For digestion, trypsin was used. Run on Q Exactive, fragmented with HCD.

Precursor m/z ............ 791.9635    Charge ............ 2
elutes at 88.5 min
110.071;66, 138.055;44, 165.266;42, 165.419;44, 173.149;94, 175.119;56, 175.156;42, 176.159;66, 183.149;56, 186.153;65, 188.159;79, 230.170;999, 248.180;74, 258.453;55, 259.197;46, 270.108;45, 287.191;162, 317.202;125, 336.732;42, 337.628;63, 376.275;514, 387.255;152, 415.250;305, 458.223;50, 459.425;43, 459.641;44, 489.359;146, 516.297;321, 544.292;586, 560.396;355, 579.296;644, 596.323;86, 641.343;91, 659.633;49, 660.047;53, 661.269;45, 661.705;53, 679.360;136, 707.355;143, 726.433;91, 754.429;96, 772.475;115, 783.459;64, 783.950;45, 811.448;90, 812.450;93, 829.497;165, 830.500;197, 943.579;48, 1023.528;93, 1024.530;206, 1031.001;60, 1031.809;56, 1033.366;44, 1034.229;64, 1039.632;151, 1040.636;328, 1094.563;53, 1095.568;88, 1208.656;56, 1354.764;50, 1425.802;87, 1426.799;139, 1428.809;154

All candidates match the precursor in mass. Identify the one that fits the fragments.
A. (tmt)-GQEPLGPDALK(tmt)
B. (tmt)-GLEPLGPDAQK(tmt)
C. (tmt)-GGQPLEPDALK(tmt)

Answer: A
The b and y ions that match come to 14 for A, 2 for B and 8 for C.

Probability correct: 99%
Assigned peaks: {"y1": 376.28, "y2": 489.36, "y3": 560.40, "y5": 772.48, "y6": 829.50, "y8": 1039.63, "b1": 287.19, "b2": 415.25, "b3": 544.29, "b4": 641.34, "b5": 754.43, "b6": 811.45, "b8": 1023.53, "b9": 1094.56, "a1": 259.20, "a2": 387.26, "a3": 516.30, "a5": 726.43, "a6": 783.46, "int. GPD": 270.11, "whole tag": 230.17, "b6 iso1": 812.45}